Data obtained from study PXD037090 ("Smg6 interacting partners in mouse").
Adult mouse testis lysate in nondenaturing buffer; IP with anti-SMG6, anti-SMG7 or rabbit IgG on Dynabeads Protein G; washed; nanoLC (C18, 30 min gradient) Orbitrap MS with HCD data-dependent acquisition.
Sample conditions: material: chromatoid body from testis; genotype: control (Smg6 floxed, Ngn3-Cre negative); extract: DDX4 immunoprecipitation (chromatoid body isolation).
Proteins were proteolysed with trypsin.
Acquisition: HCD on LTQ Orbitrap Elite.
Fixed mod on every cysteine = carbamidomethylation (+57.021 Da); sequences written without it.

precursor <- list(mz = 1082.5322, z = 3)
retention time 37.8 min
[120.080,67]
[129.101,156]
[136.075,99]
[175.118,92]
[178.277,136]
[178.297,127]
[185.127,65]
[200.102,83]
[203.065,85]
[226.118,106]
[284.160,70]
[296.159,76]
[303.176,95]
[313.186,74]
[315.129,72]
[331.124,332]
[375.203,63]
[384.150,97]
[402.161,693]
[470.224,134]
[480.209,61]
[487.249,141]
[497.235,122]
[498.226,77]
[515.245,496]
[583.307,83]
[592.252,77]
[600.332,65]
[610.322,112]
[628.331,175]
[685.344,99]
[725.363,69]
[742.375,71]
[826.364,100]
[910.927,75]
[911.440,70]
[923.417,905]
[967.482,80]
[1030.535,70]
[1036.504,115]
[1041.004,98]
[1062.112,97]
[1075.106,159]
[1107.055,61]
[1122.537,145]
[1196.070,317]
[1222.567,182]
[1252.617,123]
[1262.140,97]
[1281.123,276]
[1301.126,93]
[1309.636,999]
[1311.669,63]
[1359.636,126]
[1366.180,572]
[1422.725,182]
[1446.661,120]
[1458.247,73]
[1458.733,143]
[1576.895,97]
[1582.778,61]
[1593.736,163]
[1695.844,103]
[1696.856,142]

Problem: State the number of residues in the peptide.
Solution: A total of 28 residues.

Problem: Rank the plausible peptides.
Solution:
#1 SDQALLGGIFYFLNIFSHGELPPHCEQR, 99%

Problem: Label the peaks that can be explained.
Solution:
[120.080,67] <imm(F)>
[129.101,156] <?>
[136.075,99] <imm(Y)>
[175.118,92] <y1>
[178.277,136] <?>
[178.297,127] <?>
[185.127,65] <internal-AL>
[200.102,83] <internal-QA>
[203.065,85] <b2>
[226.118,106] <?>
[284.160,70] <?>
[296.159,76] <?>
[303.176,95] <y2>
[313.186,74] <internal-QAL>
[315.129,72] <internal-DQA>
[331.124,332] <b3>
[375.203,63] <internal-FLN>
[384.150,97] <b4-H2O>
[402.161,693] <b4>
[470.224,134] <?>
[480.209,61] <?>
[487.249,141] <a5>
[497.235,122] <b5-H2O>
[498.226,77] <b5-NH3>
[515.245,496] <b5>
[583.307,83] <?>
[592.252,77] <y4>
[600.332,65] <a6>
[610.322,112] <b6-H2O>
[628.331,175] <b6>
[685.344,99] <b7>
[725.363,69] <?>
[742.375,71] <b8>
[826.364,100] <y6>
[910.927,75] <y15^2+>
[911.440,70] <?>
[923.417,905] <y7>
[967.482,80] <y16^2+>
[1030.535,70] <?>
[1036.504,115] <y8>
[1041.004,98] <y17^2+>
[1062.112,97] <?>
[1075.106,159] <?>
[1107.055,61] <?>
[1122.537,145] <y18^2+>
[1196.070,317] <y19^2+>
[1222.567,182] <y10>
[1252.617,123] <y20^2+>
[1262.140,97] <?>
[1281.123,276] <y21^2+>
[1301.126,93] <y22-NH3^2+>
[1309.636,999] <y22^2+>
[1311.669,63] <?>
[1359.636,126] <y11>
[1366.180,572] <y23^2+>
[1422.725,182] <y24^2+>
[1446.661,120] <y12>
[1458.247,73] <y25^2+>
[1458.733,143] <?>
[1576.895,97] <?>
[1582.778,61] <?>
[1593.736,163] <y13>
[1695.844,103] <?>
[1696.856,142] <?>

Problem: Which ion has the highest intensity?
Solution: m/z 1309.636: y22^2+, the last 22 residues (GGIFYFLNIFSHGELPPHCEQR), charge 2+.

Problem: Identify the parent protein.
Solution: Protein maelstrom homolog (Mael, Q8BVN9), residues 106 to 133.